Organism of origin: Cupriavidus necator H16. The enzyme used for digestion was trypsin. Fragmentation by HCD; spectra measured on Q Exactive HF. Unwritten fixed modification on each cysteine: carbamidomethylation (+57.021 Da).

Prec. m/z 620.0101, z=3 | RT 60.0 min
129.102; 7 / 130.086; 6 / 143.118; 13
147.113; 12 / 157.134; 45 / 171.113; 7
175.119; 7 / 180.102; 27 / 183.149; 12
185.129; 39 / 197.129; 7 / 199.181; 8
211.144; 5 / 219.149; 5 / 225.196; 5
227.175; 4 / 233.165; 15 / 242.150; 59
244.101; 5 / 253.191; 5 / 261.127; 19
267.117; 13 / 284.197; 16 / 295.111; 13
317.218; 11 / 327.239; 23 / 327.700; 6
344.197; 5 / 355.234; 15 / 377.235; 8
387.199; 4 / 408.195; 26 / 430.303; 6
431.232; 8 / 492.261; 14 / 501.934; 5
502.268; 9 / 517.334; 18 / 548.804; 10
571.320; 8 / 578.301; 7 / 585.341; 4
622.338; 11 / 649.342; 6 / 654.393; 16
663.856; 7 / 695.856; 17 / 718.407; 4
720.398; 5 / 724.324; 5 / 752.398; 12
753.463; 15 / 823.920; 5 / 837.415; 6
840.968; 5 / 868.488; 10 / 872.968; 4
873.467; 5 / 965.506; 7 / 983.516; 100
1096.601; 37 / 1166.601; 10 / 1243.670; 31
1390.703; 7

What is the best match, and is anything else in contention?
IAGLLM[Oxidation]FIN[Deamidated]DVHSLGLK, probability 0.99

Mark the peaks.
y9 at 983.52; b3 at 242.15; a2 at 157.13; b2 at 185.13; y10 at 1096.60; y11 at 1243.67; internal LM[Oxidation]F at 408.20; a4 at 327.24; internal LM[Oxidation] at 261.13; y5 at 517.33; y12(2+) at 695.86; internal GLL at 284.20; y6 at 654.39; b4 at 355.23; y7 at 753.46; y9(2+) at 492.26; internal M[Oxidation]F-28 at 267.12; internal M[Oxidation]F at 295.11; internal GL-28 at 143.12; y1 at 147.11; y13(2+) at 752.40; y3 at 317.22; y11(2+) at 622.34; y10(2+) at 548.80; y8 at 868.49; y7(2+) at 377.24; internal GLLM[Oxidation] at 431.23; internal LL-28 at 199.18; internal GL at 171.11; y12 at 1390.70; y1-18 at 129.10; y9-18 at 965.51; y12-64(2+) at 663.86; y6(2+) at 327.70; y1-17 at 130.09; y4 at 430.30; y16(2+)+i at 873.47; y16-64(2+) at 840.97; y13-64(2+) at 720.40; internal LL at 227.18; y16(2+) at 872.97

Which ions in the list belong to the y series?
y1, y3, y4, y5, y6, y7, y8, y9, y10, y11, y12, y13 and y16.